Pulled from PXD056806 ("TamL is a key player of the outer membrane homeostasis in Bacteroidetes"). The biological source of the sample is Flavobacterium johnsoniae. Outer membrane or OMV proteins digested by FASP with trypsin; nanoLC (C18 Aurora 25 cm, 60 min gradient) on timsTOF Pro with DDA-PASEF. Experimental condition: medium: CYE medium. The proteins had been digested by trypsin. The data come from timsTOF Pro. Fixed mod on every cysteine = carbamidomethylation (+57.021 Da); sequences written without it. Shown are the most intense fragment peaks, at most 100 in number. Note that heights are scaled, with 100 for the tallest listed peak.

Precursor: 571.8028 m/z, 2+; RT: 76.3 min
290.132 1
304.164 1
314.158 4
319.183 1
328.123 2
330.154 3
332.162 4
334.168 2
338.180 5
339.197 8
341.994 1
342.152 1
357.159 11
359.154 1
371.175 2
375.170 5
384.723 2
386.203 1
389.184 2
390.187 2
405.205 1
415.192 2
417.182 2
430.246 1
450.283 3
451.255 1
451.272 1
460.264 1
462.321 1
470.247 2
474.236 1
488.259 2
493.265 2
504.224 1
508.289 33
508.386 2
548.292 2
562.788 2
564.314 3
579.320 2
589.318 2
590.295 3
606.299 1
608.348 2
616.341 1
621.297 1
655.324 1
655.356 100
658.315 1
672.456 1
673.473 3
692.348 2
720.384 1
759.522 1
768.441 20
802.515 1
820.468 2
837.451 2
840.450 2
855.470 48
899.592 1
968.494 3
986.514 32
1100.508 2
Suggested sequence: GVMSIFGLYR
ID confidence: secure, 99%
Theoretical neutral mass: 1141.5954 Da | Explained intensity: 75% | Bond coverage: 8 of 9 | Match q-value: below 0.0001 | Source protein: Type IX secretion system membrane protein PorP/SprF (Fjoh_3951, A5FCV6) | Location: 42-51 | Taxon: Flavobacterium johnsoniae | Precursor neutral mass: 1141.591 Da | Stretches of unproven order: G1-V2
Ion assignments:
655.356,y5
855.470,y7
508.289,y4
986.514,y8
768.441,y6
357.159,b4-H2O
375.170,b4
338.180,y2
332.162,int MSI
968.494,b9
837.451,y7-H2O
692.348,b7
384.723,y6++
470.247,b5-H2O
488.259,b5
451.272,y3